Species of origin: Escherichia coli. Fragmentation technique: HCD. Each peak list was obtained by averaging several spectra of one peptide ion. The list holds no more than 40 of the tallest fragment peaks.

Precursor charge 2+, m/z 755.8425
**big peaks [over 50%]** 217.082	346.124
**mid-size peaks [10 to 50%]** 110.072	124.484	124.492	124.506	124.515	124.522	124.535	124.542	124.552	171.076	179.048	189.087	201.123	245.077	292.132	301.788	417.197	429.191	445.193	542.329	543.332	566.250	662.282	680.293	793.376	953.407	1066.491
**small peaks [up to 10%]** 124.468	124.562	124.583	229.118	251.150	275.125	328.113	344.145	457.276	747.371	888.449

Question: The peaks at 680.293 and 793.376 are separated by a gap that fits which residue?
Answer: Peak-to-peak difference 113.083; matches leucine or isoleucine (L/I), residue mass 113.084.

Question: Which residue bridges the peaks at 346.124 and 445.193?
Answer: Between the peaks lies a gap of 99.069, matching valine (V), for which the residue mass is 99.068.

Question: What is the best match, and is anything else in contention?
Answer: TDEVLC[Carbamidomethyl]LNHHIC[Carbamidomethyl]
Confidence: confident

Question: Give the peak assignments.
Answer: 110.072 (immonium H); 179.048 (y1); 189.087 (a2); 201.123 (int EV-CO); 217.082 (b2); 229.118 (int EV); 245.077 (int DE); 251.150 (int HI); 275.125 (int HH); 292.132 (y2); 328.113 (b3-H2O); 344.145 (int DEV); 346.124 (b3); 417.197 (a4); 429.191 (y3); 445.193 (b4); 566.250 (y4); 680.293 (y5); 793.376 (y6); 953.407 (y7); 1066.491 (y8)

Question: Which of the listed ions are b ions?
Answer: b2, b3 and b4.

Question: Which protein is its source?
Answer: Zinc import ATP-binding protein ZnuC (znuC, P0A9X1), residues 188 to 199.

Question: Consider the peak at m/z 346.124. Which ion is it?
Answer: mz=346.124; ion=b3; description=the first 3 residues (TDE), charge 1+